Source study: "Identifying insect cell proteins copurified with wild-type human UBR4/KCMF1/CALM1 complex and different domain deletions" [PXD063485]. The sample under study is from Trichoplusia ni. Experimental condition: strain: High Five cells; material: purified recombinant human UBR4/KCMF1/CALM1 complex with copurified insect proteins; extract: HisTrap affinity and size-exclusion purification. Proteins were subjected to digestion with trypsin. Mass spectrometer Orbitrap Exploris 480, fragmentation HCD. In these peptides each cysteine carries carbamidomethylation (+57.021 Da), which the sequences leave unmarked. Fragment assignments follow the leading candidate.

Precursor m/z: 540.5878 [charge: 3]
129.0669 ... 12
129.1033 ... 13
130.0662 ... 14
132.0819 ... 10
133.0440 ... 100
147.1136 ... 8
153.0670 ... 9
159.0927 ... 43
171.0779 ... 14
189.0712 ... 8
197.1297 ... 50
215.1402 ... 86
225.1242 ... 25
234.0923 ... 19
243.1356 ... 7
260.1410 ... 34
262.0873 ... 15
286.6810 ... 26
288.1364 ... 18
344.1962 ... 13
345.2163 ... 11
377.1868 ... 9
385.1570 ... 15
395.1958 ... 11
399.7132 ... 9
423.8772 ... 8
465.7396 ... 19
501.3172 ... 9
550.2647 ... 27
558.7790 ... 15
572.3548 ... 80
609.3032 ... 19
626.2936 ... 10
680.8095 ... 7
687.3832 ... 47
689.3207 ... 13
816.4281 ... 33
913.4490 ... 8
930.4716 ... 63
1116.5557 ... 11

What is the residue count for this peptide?
Residue count: 13.

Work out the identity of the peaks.
147.1136 = y1; 345.2163 = y3; 501.3172 = y4; 572.3548 = y5; 286.6810 = y5++; 687.3832 = y6; 344.1962 = y6++; 816.4281 = y7; 930.4716 = y8; 465.7396 = y8++; 1116.5557 = y9; 558.7790 = y9++; 609.3032 = y10++; 689.3207 = y11++; 243.1356 = b2; 129.1033 = y1-H2O; 399.7132 = y7-H2O++; 913.4490 = y8-NH3; 550.2647 = y9-NH3++; 680.8095 = y11-NH3++; 225.1242 = b2-H2O; 385.1570 = b3-H2O; 215.1402 = a2; 234.0923 = CT-CO internal; 260.1410 = TW-CO internal; 262.0873 = CT internal; 288.1364 = TW internal; 133.0440 = immonium C(cam); 159.0927 = immonium W

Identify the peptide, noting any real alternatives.
ELCTWNEN[Deamidated]ARPTK [near certain]

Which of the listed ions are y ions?
y1, y3, y4, y5, y6, y7, y8, y9, y10 and y11.

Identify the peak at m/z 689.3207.
Identity of m/z 689.3207: y11++ - the last 11 residues (CTWNENARPTK), charge 2+.